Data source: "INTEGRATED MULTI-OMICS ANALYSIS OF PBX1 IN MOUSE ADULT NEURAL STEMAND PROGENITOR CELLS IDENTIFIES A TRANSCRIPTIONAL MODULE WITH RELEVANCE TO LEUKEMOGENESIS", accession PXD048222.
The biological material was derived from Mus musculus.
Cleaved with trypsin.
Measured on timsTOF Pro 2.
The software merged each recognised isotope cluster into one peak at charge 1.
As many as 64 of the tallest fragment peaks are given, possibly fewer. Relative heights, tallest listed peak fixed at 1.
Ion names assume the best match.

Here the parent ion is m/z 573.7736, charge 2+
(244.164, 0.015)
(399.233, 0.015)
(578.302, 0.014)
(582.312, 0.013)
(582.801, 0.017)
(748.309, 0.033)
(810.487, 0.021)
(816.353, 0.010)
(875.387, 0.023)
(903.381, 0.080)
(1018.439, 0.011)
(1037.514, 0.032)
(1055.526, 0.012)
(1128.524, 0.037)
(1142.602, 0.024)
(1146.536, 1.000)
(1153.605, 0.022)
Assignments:
244.164	y2
748.309	y6
399.233	b3
816.353	b6
903.381	b7
875.387	a7
1146.536	prec
Sequence: IERPC[+57.0215]C[+57.0215]SPK
Posterior probability: 90%
Competing matches: none found
Modifications: carbamidomethylation on C5 and carbamidomethylation on C6
Elemental formula: C46H79N15O15S2
Explained intensity: 85%
Bond coverage: 3 of 8
Protein: Microtubule cross-linking factor 2 (Mtcl2, E1U8D0)
Neutral mass: 1145.533 Da